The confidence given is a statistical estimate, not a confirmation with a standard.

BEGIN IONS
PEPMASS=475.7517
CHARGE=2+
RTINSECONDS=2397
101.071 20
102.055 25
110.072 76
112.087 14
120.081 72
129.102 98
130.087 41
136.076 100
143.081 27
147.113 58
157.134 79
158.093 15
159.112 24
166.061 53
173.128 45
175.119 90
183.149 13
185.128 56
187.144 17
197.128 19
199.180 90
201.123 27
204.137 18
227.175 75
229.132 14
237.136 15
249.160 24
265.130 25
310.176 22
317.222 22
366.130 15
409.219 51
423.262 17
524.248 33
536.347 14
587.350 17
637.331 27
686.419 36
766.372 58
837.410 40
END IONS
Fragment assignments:
  175.119 y(1) +R
  409.219 y(3) +YA
  524.248 y(4) +D
  637.331 y(5) +I
  766.372 y(6) +E
  837.410 y(7) +A
  185.128 b(2) +LA
  158.093 y(1)-NH3
  229.132 y(2)-NH3
  157.134 a(2)
  102.055 Imm-E
  112.087 Imm-R-NH3
  136.076 Imm-Y
Putative IDs:
1. LAEIDYAR (confidence 99%)
Elemental formula: C42H67N11O14
Theoretical neutral mass: 949.4869 Da
Bonds covered: 6 of 7
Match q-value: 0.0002
From protein: Regulatory protein zeste (Dmel\CG3548, Q9W140)
Species: Drosophila melanogaster
Precursor neutral mass: 949.489 Da
Order taken from the database: Y6-A7

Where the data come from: The biological source of the sample is Drosophila melanogaster. Digestion enzyme: trypsin. Spectra were acquired by HCD fragmentation; the instrument was Q Exactive.